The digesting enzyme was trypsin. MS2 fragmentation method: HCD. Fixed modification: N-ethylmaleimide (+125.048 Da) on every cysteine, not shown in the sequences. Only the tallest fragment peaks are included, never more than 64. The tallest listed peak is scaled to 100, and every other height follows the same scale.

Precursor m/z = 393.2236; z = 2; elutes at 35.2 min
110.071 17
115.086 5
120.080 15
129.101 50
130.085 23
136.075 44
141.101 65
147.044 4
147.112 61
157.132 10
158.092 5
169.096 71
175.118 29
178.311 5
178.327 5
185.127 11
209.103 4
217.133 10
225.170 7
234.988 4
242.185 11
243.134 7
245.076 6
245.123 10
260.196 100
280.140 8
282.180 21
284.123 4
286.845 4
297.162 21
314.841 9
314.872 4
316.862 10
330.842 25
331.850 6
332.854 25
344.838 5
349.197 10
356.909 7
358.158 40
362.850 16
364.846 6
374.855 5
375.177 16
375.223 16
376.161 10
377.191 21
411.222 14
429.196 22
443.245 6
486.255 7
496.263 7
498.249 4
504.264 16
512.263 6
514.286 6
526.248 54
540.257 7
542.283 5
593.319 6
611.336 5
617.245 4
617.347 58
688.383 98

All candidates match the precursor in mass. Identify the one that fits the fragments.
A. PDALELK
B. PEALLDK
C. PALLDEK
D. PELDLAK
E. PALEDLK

It is E, PALEDLK. b and y ions with a match: 5 for A, 4 for B, 6 for C, 2 for D and 10 for E.

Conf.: very high, 99%
Identified fragments:
y_1-18 129.101
y_1-17 130.085
a_2 141.101
y_1 147.112
internal AL-28 157.132
b_2 169.096
internal AL 185.127
y_2-18 242.185
internal LE 243.134
internal ED 245.076
y_2 260.196
b_3 282.180
internal LED 358.158
y_3 375.223
b_4 411.222
internal ALED 429.196
y_4-18 486.255
y_4 504.264
b_5 526.248
y_5 617.347
y_6 688.383